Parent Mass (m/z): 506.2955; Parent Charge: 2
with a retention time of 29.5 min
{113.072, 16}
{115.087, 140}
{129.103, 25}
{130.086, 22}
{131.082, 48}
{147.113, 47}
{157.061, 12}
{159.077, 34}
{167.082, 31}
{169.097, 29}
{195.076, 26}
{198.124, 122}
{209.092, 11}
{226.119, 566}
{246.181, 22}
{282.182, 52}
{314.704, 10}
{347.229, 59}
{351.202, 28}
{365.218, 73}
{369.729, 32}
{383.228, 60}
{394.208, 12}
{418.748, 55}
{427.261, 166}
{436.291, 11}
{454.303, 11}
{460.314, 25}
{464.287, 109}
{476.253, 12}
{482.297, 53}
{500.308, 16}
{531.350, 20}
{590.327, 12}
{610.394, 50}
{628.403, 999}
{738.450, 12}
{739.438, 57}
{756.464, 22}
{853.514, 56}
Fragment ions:
147.113 → y1 +K
246.181 → y2 +V
347.229 → y3 +T
460.314 → y4 +L
531.350 → y5 +A
628.403 → y6 +P
314.704 → y6^2
756.464 → y7 +Q
853.514 → y8 +P
427.261 → y8^2
159.077 → b2 +AS
129.103 → y1-H2O
130.086 → y1-NH3
610.394 → y6-H2O
738.450 → y7-H2O
739.438 → y7-NH3
369.729 → y7-H2O^2
418.748 → y8-NH3^2
131.082 → a2
169.097 → int. PA
198.124 → int. PQ-CO
226.119 → int. PQ
282.182 → int. PAL
383.228 → int. PALT
394.208 → int. PQPA
482.297 → int. PALTV
Top candidate: ASPQPALTVK (0.99)
Modifications: none
Theoretical neutral mass: 1010.5760 Da
Cleavages seen: 8 of 9
Species: Homo sapiens
Precursor neutral mass: 1010.576 Da
Residues whose order the peaks leave open: A1-S2

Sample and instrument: Species of origin: Homo sapiens. Enzyme used for proteolysis: trypsin. Fragmentation was carried out by HCD.